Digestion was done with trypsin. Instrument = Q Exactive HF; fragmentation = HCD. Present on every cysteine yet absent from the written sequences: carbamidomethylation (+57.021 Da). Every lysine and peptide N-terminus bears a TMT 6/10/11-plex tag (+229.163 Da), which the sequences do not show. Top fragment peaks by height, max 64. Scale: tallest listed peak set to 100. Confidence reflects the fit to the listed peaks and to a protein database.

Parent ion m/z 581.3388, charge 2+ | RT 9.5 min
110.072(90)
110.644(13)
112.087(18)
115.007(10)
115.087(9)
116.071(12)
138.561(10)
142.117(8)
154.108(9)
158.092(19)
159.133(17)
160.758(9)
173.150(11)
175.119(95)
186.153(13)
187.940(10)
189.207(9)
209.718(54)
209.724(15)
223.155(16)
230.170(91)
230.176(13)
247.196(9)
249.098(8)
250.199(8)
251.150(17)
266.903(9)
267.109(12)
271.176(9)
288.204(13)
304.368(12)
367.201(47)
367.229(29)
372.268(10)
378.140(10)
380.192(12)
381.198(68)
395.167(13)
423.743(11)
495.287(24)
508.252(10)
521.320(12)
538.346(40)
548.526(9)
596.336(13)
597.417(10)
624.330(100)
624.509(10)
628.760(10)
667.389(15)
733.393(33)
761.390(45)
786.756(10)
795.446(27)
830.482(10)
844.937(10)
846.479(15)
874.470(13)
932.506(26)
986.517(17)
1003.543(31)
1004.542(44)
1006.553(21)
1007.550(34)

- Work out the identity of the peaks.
  110.072 immonium H, 112.087 immonium R-NH3, 158.092 y1-NH3, 175.119 y1, 223.155 int(HI-CO), 230.170 intact tag, 249.098 int(EH-H2O), 251.150 int(HI), 267.109 int(EH), 271.176 y2-NH3, 288.204 y2, 367.229 b1, 380.192 int(EHI), 381.198 b4²⁺, 395.167 int(QEH), 495.287 b2, 508.252 int(QEHI), 521.320 y4-NH3, 538.346 y4, 596.336 a3, 624.330 b3, 667.389 y5, 733.393 a4, 761.390 b4, 795.446 y6, 846.479 a5, 874.470 b5

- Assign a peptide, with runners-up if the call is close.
  HQEHILR (99%)

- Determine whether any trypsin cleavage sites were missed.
  None were missed.

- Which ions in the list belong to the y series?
  y1, y2, y4, y5 and y6.

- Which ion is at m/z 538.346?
  At m/z 538.346: y4, corresponding to the last 4 residues (HILR), charge 1+.

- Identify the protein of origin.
  Transcription intermediary factor 1-beta (TRIM28, Q13263), residues 341 to 347.